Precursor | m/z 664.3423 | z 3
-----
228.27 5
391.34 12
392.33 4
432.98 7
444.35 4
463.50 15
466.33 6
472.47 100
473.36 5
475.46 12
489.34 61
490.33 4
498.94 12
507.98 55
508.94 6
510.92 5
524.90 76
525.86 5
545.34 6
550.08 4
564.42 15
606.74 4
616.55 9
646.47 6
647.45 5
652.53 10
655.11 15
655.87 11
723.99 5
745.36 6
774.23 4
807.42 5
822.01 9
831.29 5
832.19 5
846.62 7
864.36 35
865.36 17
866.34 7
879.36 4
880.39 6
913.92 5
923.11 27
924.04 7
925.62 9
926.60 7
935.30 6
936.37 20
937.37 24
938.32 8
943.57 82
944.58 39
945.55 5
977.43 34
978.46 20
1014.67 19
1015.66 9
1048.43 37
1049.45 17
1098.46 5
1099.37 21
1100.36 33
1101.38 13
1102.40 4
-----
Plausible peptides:
1. HDYIYDGIAPTEATIAIK (high)
Modifications: none | Formula: C91H139N21O29 | Calculated monoisotopic mass: 1990.0048 Da | Mass error: +0.2 ppm | Matched intensity: 70% | Backbone bonds with an ion: 10 of 17 | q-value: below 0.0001 | Neutral mass: 1990.005 Da | Residues the ladder does not order: H1-D6, I15-I17
Annotation: 444.35: y4, 463.50: y9-H2O^2, 472.47: y9^2, 489.34: b8^2, 498.94: y10-H2O^2, 507.98: y10^2, 524.90: b9^2, 545.34: y5, 564.42: y11^2 or b10-H2O^2, 616.55: y6, 723.99: b13^2, 745.36: y7, 807.42: b6, 822.01: b15-H2O^2, 846.62: y8, 864.36: b7, 865.36: b7+i, 913.92: b17-H2O^2, 923.11: b17^2, 943.57: y9, 944.58: y9+i, 977.43: b8, 978.46: b8+i, 1014.67: y10, 1015.66: y10+i, 1048.43: b9, 1049.45: b9+i

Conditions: Species listed for the study: Bathymodiolus thermophilus and Bathymodiolus azoricus. The digest was prepared with trypsin. Fragments were measured at unit resolution, so match them within 0.5 m/z.